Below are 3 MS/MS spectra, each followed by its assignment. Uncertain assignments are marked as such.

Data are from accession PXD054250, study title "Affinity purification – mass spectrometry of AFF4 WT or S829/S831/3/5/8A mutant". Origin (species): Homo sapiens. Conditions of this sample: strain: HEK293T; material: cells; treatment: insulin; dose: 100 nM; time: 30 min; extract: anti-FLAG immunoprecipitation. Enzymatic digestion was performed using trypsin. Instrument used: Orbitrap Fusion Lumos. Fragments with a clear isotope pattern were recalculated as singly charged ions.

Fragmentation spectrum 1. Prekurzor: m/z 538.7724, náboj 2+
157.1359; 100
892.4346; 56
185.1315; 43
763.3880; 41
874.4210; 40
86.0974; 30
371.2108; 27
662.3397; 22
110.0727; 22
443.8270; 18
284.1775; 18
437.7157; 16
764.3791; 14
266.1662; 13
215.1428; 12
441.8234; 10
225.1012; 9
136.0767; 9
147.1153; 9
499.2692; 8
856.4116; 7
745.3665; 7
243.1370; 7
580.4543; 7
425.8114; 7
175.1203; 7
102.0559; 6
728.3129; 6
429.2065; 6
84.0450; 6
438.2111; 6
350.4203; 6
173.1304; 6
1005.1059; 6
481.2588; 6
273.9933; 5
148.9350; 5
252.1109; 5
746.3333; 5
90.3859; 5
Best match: ALETYQSHK (confidence 99%)
Modified residues: none
Molecular formula: C47H73N13O16
Error: +0.4 ppm
Protein match: RNA polymerase II elongation factor ELL2 (ELL2, O00472)
Protein's organism: Homo sapiens
Measured neutral mass: 1075.530 Da
Assignments: y1 +K at 147.1153, y2 +H at 284.1775, y3 +S at 371.2108, y4 +Q at 499.2692, y5 +Y at 662.3397, y6 +T at 763.3880, y7 +E at 892.4346, b2 +AL at 185.1315, y2-H2O at 266.1662, y4-H2O at 481.2588, y7-H2O at 874.4210, y7-H2O++ at 437.7157, y7-NH3++ at 438.2111, a2 at 157.1359, int(LE-CO) at 215.1428, int(SH) at 225.1012, int(LE) at 243.1370, E-H2O immonium at 84.0450, L/I immonium at 86.0974, E immonium at 102.0559, H immonium at 110.0727, Y immonium at 136.0767, y6 isotope at 764.3791

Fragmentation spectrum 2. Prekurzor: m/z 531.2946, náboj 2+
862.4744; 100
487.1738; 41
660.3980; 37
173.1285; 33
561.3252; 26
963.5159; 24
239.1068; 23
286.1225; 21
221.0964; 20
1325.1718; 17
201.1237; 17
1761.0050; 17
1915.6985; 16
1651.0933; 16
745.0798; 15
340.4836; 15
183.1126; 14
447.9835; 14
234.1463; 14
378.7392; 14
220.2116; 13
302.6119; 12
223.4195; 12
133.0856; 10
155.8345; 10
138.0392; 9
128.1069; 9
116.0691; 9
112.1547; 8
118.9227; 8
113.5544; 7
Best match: none found
Measured neutral mass: 1060.575 Da

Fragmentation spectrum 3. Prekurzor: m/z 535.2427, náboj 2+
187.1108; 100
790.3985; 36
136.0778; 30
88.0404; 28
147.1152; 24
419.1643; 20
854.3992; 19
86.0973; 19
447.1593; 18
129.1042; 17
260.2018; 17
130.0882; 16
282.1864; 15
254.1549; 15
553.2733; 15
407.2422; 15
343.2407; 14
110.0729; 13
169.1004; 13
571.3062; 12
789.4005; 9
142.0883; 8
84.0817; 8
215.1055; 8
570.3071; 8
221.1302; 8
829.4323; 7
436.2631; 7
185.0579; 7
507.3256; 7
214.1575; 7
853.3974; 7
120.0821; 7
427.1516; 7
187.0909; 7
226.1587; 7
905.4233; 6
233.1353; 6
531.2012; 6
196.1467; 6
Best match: unknown
Measured neutral mass: 1068.471 Da